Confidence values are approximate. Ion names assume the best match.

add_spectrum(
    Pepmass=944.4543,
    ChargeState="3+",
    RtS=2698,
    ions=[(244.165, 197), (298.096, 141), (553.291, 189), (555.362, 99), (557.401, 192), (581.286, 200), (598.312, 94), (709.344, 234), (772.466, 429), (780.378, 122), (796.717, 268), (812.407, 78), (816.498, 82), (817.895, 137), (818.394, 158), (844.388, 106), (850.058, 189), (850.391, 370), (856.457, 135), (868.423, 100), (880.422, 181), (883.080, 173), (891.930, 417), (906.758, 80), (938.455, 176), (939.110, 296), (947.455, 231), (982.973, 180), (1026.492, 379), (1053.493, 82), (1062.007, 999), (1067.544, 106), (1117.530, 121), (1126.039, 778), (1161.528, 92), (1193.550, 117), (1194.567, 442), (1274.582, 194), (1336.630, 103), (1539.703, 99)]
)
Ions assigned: 298.096 -> int. C(cam)H, 553.291 -> a5, 581.286 -> b5, 709.344 -> b6, 780.378 -> b7, 817.895 -> y15^2, 818.394 -> y15^2+i, 850.058 -> y24^3, 850.391 -> b8-17, 868.423 -> b17^2, 883.080 -> y25^3, 906.758 -> y26^3, 938.455 -> b9, 947.455 -> y18^2, 982.973 -> y19^2, 1026.492 -> y20^2, 1053.493 -> y21-17^2, 1062.007 -> y21^2, 1117.530 -> y22-17^2, 1126.039 -> y22^2, 1193.550 -> y11, 1194.567 -> y23^2, 1274.582 -> y24^2
Best match: LAVC(cam)HQASASATPTSRPYSTGSTSTHR
Confidence: fairly high, 90%
PTMs: carbamidomethylation on C4
Formula: C116H187N39O42S
Bond coverage: 12 of 26
Observed mass: 2830.341 Da

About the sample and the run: The sample is from Mus musculus. The sample: genotype: wild type. Proteins were proteolysed with trypsin. The fragmentation method was HCD, and the measurements were made on Q Exactive Plus.